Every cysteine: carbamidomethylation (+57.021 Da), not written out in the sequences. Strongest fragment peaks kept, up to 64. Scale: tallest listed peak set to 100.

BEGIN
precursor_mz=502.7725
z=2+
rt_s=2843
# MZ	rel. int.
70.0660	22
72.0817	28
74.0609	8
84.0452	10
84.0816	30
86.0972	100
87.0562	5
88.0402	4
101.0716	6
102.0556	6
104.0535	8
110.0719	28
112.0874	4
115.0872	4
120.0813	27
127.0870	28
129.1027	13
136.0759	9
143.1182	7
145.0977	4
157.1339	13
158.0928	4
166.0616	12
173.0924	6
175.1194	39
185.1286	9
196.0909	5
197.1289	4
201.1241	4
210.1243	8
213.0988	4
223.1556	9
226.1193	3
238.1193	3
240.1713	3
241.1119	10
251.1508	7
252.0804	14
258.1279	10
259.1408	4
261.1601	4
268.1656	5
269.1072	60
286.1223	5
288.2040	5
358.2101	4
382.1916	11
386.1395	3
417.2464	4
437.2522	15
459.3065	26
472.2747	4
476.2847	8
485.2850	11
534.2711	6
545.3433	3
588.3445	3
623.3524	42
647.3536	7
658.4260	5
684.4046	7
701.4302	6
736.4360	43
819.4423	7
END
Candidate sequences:
1) MHIFTVTR 0.99
PTMs: none
Elemental formula: C45H73N13O11S
Error: +3.1 ppm
Intensity explained: 57%
Bonds covered: 5 of 7
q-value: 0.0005
Measured neutral mass: 1003.530 Da
Peak annotations: 86.0972 = imm. L/I, 269.1072 = b2, 736.4360 = y6, 623.3524 = y5, 175.1194 = y1, 110.0719 = imm. H, 72.0817 = imm. V, 120.0813 = imm. F, 437.2522 = y7++, 382.1916 = b3, 241.1119 = a2, 223.1556 = internal HI-CO, 74.0609 = imm. T, 476.2847 = y4, 104.0535 = imm. M, 251.1508 = internal HI, 112.0874 = imm. R-NH3, 158.0928 = y1-NH3, 201.1241 = internal TV, 261.1601 = internal IF, 358.2101 = y3-NH3, 259.1408 = y2-NH3

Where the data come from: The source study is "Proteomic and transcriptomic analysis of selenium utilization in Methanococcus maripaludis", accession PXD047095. The material is from Methanococcus maripaludis. The sample: strain: JJ (DSM 2067); genome: CP026606; material: cells; medium: McSe medium. Protease for the digest: trypsin. Precursors were fragmented using HCD; instrument: Q Exactive.